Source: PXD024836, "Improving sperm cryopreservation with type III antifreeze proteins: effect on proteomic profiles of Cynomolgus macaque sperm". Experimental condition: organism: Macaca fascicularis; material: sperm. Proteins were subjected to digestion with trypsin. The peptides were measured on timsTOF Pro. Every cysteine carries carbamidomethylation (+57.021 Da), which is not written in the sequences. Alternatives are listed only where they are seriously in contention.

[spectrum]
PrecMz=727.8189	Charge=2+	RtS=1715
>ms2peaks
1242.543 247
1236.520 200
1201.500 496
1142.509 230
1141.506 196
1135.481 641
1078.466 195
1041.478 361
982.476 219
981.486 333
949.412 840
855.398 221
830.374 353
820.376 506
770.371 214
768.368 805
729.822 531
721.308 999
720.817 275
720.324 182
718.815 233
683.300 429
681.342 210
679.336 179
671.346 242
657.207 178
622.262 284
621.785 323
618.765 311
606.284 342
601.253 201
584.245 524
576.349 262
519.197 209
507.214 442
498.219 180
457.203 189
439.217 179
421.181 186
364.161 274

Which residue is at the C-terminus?
Residue: lysine (K).

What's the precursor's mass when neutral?
1453.623 Da. Working: subtract the proton mass 1.00728 from the m/z, then multiply by 2.

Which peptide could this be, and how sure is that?
* AFTGEEVDVNDMK: firm

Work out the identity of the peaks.
721.308 is y6, 949.412 is y8, 1135.481 is y10, 820.376 is y7, 507.214 is y4, 683.300 is y12-H2O++, 606.284 is y5, 618.765 is y11++, 718.815 is parent-H2O++, 1236.520 is y11, 1078.466 is y9